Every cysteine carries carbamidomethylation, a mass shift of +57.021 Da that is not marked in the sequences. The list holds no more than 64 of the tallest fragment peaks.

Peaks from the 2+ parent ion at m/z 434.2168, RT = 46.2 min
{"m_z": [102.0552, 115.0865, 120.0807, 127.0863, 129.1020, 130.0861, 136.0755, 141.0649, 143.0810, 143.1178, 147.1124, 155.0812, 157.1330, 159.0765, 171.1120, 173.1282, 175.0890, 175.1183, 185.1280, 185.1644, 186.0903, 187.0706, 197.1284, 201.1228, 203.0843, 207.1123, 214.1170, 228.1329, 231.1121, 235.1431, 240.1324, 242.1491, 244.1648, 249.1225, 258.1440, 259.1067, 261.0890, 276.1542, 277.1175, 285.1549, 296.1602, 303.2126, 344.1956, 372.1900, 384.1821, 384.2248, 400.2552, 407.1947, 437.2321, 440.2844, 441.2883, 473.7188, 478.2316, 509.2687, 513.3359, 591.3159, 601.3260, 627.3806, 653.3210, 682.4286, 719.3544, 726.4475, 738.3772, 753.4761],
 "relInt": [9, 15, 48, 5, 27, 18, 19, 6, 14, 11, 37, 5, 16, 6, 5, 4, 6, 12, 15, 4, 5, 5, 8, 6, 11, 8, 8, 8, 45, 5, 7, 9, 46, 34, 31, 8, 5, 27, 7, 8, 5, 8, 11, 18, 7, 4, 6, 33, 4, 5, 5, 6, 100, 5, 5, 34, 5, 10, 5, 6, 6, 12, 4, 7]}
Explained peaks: 147.1124 y1 +K, 276.1542 y2 +E, 407.1947 y3 +M, 478.2316 y4 +A, 591.3159 y5 +I, 296.1602 y5^2, 738.3772 y6 +F, 277.1175 b2 +EF, 129.1020 y1-H2O, 130.0861 y1-NH3, 258.1440 y2-H2O, 259.1067 b2-H2O, 372.1900 b3-H2O, 102.0552 a1, 249.1225 a2, 157.1330 IA-CO internal, 175.0890 AM-CO internal, 185.1280 IA internal, 203.0843 AM internal, 261.0890 ME internal, 120.0807 Imm-F
Possible identities:
1. EFIAMEK (99%)
Modified residues: none | Chemical formula: C39H62N8O12S | Monoisotopic mass: 866.4208 Da | Share of listed intensity explained: 56% | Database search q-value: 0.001 | Order not shown by the fragments: none
Likely interfering peptide: AAVNLGVPK [z=2] - 143.0810 b2, 242.1491 b3, 244.1648 y2, 400.2552 y4, 513.3359 y5, 627.3806 y6, 726.4475 y7

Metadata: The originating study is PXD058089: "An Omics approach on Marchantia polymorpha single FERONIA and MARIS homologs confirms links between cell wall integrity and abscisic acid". Species sampled: Marchantia polymorpha. Recorded for this sample: run type: fraction series; material: thallus with rhizoids; pooled conditions: Tak-1, Tak-2, Mpfer-1, Mpmri-1; extract: strong cation exchange fractionation; fraction: SCX fraction 5. Proteins were cut into peptides with trypsin. Setup: Q Exactive Plus, HCD.